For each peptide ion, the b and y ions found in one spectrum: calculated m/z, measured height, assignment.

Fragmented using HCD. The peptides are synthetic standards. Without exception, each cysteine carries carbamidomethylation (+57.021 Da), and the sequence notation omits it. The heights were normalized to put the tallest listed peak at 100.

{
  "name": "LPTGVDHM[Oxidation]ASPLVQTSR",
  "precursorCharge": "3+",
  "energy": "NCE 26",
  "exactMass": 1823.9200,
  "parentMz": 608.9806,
  "msms": {"175.12": [2, "y1"], "211.14": [20, "b2"], "246.13": [1, "y4^2"], "262.15": [3, "y2"], "295.67": [3, "y5^2"], "312.19": [5, "b3"], "360.69": [4, "b7^2"], "363.20": [9, "y3"], "369.21": [1, "b4"], "400.73": [51, "y7^2"], "434.21": [17, "b8^2"], "444.25": [7, "y8^2"], "468.28": [2, "b5"], "469.72": [18, "b9^2"], "491.26": [28, "y4"], "513.24": [45, "b10^2"], "561.77": [14, "b11^2"], "583.31": [2, "b6"], "590.33": [36, "y5"], "618.31": [10, "b12^2"], "621.82": [7, "y11^2"], "667.84": [3, "b13^2"], "679.33": [5, "y12^2"], "703.41": [12, "y6"], "720.37": [6, "b7"], "728.86": [3, "y13^2"], "731.87": [2, "b14^2"], "757.38": [22, "y14^2"], "800.46": [100, "y7"], "807.90": [69, "y15^2"], "856.43": [41, "y16^2"], "867.40": [1, "b8"], "887.49": [18, "y8"], "938.44": [3, "b9"], "958.53": [15, "y9"], "1025.47": [15, "b10"], "1105.57": [2, "y10"], "1122.52": [1, "b11"], "1235.61": [2, "b12"], "1334.68": [1, "b13"]}
}

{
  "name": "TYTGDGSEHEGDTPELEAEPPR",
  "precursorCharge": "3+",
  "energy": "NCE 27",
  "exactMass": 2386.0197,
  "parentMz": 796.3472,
  "msms": {"175.12": [5, "y1"], "185.12": [1, "y3^2"], "265.12": [58, "b2"], "272.17": [4, "y2"], "366.17": [11, "b3"], "369.22": [76, "y3"], "406.22": [2, "y7^2"], "423.19": [1, "b4"], "470.74": [2, "y8^2"], "498.27": [19, "y4"], "519.27": [40, "y9^2"], "538.21": [2, "b5"], "569.30": [42, "y5"], "569.79": [5, "y10^2"], "595.24": [1, "b6"], "625.23": [1, "b12^2"], "675.76": [3, "b13^2"], "698.35": [43, "y6"], "724.28": [2, "b14^2"], "811.43": [28, "y7"], "845.35": [3, "b16^2"], "853.39": [3, "y15^2"], "896.90": [2, "y16^2"], "909.87": [4, "b17^2"], "925.41": [14, "y17^2"], "940.47": [10, "y8"], "982.93": [7, "y18^2"], "1011.44": [35, "y19^2"], "1037.53": [28, "y9"], "1058.43": [1, "b20^2"], "1061.96": [100, "y20^2"], "1077.41": [3, "b10"], "1138.57": [10, "y10"], "1143.49": [2, "y21^2"], "1249.46": [6, "b12"], "1310.62": [9, "y12"], "1350.51": [13, "b13"], "1439.66": [4, "y13"], "1576.60": [4, "b15"]}
}

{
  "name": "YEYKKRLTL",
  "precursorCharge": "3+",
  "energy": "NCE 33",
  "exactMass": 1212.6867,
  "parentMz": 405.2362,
  "msms": {"132.10": [20, "y1"], "233.15": [12, "y2"], "293.11": [16, "b2"], "315.72": [1, "y5^2"], "379.77": [32, "y6^2"], "434.74": [2, "b6^2"], "461.30": [52, "y7^2"], "502.33": [32, "y4"], "525.82": [29, "y8^2"], "541.80": [3, "b8^2"], "630.43": [100, "y5"], "758.52": [48, "y6"], "921.59": [2, "y7"]}
}

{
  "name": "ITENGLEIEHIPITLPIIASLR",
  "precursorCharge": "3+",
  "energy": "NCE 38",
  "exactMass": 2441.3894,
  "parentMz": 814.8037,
  "msms": {"175.12": [9, "y1"], "215.14": [17, "b2"], "375.24": [4, "y3"], "385.25": [5, "y7^2"], "446.27": [9, "y4"], "515.25": [3, "b5"], "559.36": [14, "y5"], "672.44": [7, "y6"], "757.37": [2, "b7"], "769.49": [60, "y7"], "882.58": [9, "y8"], "983.62": [18, "y9"], "1096.71": [3, "y10"], "1136.56": [9, "b10"], "1165.16": [2, "y21^2"], "1193.76": [100, "y11"], "1249.64": [4, "b11"], "1306.85": [9, "y12"], "1443.90": [4, "y13"], "1572.95": [5, "y14"]}
}

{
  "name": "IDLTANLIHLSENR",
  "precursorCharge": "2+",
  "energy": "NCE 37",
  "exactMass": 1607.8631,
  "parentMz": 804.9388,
  "msms": {"175.12": [15, "y1"], "229.12": [52, "b2"], "289.16": [36, "y2"], "342.20": [13, "b3"], "418.20": [5, "y3"], "443.25": [6, "b4"], "496.28": [10, "b9^2"], "505.24": [34, "y4"], "514.29": [4, "b5"], "583.82": [6, "y10^2"], "618.32": [38, "y5"], "628.33": [13, "b6"], "741.41": [8, "b7"], "755.38": [100, "y6"], "868.46": [56, "y7"], "981.55": [26, "y8"], "991.56": [5, "b9"], "1095.59": [49, "y9"], "1166.63": [44, "y10"], "1267.68": [32, "y11"], "1380.76": [5, "y12"]}
}

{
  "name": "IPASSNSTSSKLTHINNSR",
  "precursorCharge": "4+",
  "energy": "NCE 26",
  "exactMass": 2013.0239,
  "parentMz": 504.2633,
  "msms": {"175.12": [1, "y1"], "211.14": [7, "b2"], "282.18": [1, "b3"], "302.16": [3, "y5^2"], "370.69": [3, "y6^2"], "376.19": [1, "y3"], "390.55": [1, "y10^3"], "419.56": [2, "y11^3"], "421.22": [2, "y7^2"], "453.24": [2, "y12^3"], "471.24": [3, "b14^3"], "477.76": [4, "y8^2"], "482.25": [3, "y13^3"], "490.24": [11, "y4"], "520.27": [2, "y14^3"], "541.81": [2, "y9^2"], "549.28": [7, "y15^3"], "570.29": [1, "b6"], "578.29": [25, "y16^3"], "585.32": [5, "y10^2"], "601.97": [52, "y17^3"], "603.32": [6, "y5"], "628.84": [18, "y11^2"], "634.32": [100, "y18^3"], "657.32": [1, "b7"], "679.36": [8, "y12^2"], "706.36": [4, "b14^2"], "722.88": [7, "y13^2"], "740.38": [3, "y6"], "779.90": [4, "y14^2"], "823.42": [5, "y15^2"], "841.43": [2, "y7"], "866.93": [9, "y16^2"], "902.45": [4, "y17^2"], "954.51": [1, "y8"]}
}

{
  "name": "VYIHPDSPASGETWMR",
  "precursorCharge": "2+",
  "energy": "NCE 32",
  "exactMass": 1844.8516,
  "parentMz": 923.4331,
  "msms": {"175.12": [7, "y1"], "263.14": [23, "b2"], "306.16": [2, "y2"], "376.22": [4, "b3"], "492.24": [2, "y3"], "513.28": [21, "b4"], "517.74": [1, "y9^2"], "593.29": [6, "y4"], "667.30": [7, "y12^2"], "725.36": [2, "b6"], "735.83": [17, "y13^2"], "779.35": [2, "y6"], "792.37": [1, "y14^2"], "812.39": [1, "b7"], "866.38": [3, "y7"], "873.90": [1, "y15^2"], "937.42": [3, "y8"], "1034.47": [14, "y9"], "1121.50": [36, "y10"], "1236.53": [11, "y11"], "1253.58": [1, "b12"], "1333.58": [100, "y12"], "1470.64": [8, "y13"], "1583.73": [1, "y14"]}
}

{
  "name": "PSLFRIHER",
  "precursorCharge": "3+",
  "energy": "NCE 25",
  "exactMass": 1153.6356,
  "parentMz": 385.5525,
  "msms": {"175.12": [9, "y1"], "185.09": [7, "b2"], "298.18": [2, "b3"], "429.24": [6, "y6^2"], "485.78": [38, "y7^2"], "529.30": [100, "y8^2"]}
}

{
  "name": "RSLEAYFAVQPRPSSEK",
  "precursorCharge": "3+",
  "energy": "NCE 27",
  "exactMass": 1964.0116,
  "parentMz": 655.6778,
  "msms": {"147.11": [31, "y1"], "244.14": [1, "b2"], "276.16": [6, "y2"], "360.69": [5, "b6^2"], "363.19": [3, "y3"], "400.72": [17, "y7^2"], "434.22": [24, "b7^2"], "450.22": [1, "y4"], "464.75": [11, "y8^2"], "469.74": [37, "b8^2"], "486.27": [8, "b4"], "514.28": [14, "y9^2"], "519.27": [8, "b9^2"], "547.27": [10, "y5"], "549.80": [12, "y10^2"], "557.30": [26, "b5"], "583.30": [1, "b10^2"], "623.33": [10, "y11^2"], "703.37": [3, "y6"], "704.86": [1, "y12^2"], "709.88": [16, "b12^2"], "720.37": [71, "b6"], "740.38": [5, "y13^2"], "758.41": [2, "b13^2"], "800.43": [100, "y7"], "801.92": [7, "b14^2"], "845.44": [12, "b15^2"], "867.44": [39, "b7"], "904.96": [4, "y16^2"], "909.96": [78, "b16^2"], "928.48": [41, "y8"], "938.47": [69, "b8"], "1027.55": [21, "y9"], "1037.54": [21, "b9"], "1098.59": [13, "y10"], "1165.60": [7, "b10"], "1245.66": [4, "y11"]}
}

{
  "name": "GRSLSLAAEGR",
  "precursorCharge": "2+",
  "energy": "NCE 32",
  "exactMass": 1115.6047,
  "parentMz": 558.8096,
  "msms": {"175.12": [17, "y1"], "214.13": [18, "b2"], "232.14": [100, "y2"], "301.16": [4, "b3"], "343.20": [2, "b7^2"], "361.18": [2, "y3"], "414.25": [3, "b4"], "432.22": [11, "y4"], "501.28": [3, "b5"], "503.26": [23, "y5"], "614.36": [10, "b6"], "616.34": [21, "y6"], "685.40": [18, "b7"], "703.37": [46, "y7"], "756.44": [25, "b8"], "816.46": [17, "y8"], "885.48": [98, "b9"], "903.49": [58, "y9"], "942.50": [18, "b10"]}
}

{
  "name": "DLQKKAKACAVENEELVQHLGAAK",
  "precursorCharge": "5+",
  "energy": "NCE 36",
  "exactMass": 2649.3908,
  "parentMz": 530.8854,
  "msms": {"147.11": [47, "y1"], "218.15": [27, "y2"], "229.12": [34, "b2"], "230.15": [1, "y5^2"], "275.16": [4, "y8^3"], "289.19": [11, "y3"], "298.68": [22, "y6^2"], "307.19": [1, "b5^2"], "312.86": [5, "y9^3"], "342.71": [1, "b6^2"], "346.21": [69, "y4"], "348.53": [1, "b9^3"], "357.18": [13, "b3"], "362.71": [33, "y7^2"], "405.23": [6, "b11^3"], "406.75": [4, "b7^2"], "412.24": [97, "y8^2"], "442.27": [6, "b8^2"], "448.24": [5, "b12^3"], "459.29": [46, "y5"], "468.78": [80, "y9^2"], "485.27": [7, "b4"], "522.29": [14, "b9^2"], "529.27": [3, "b14^3"], "533.31": [29, "y10^2"], "557.81": [100, "b10^2"], "596.35": [62, "y6"], "597.83": [10, "y11^2"], "607.34": [75, "b11^2"], "613.37": [5, "b5"], "654.85": [10, "y12^2"], "671.86": [30, "b12^2"], "684.40": [7, "b6"], "724.41": [39, "y7"], "728.88": [32, "b13^2"], "793.40": [13, "b14^2"], "812.50": [2, "b7"], "823.48": [22, "y8"], "835.44": [3, "b23^3"], "857.93": [5, "b15^2"], "883.54": [2, "b8"], "914.47": [1, "b16^2"], "936.56": [7, "y9"], "1065.61": [2, "y10"], "1114.60": [1, "b10"]}
}

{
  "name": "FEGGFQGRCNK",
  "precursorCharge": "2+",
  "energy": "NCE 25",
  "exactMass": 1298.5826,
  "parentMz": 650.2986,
  "msms": {"147.11": [5, "y1"], "277.12": [19, "b2"], "391.16": [4, "b4"], "483.73": [8, "y8^2"], "512.24": [100, "y9^2"], "576.76": [25, "y10^2"], "634.31": [15, "y5"], "762.37": [14, "y6"], "909.44": [8, "y7"], "1023.48": [43, "y9"], "1153.48": [10, "b10"]}
}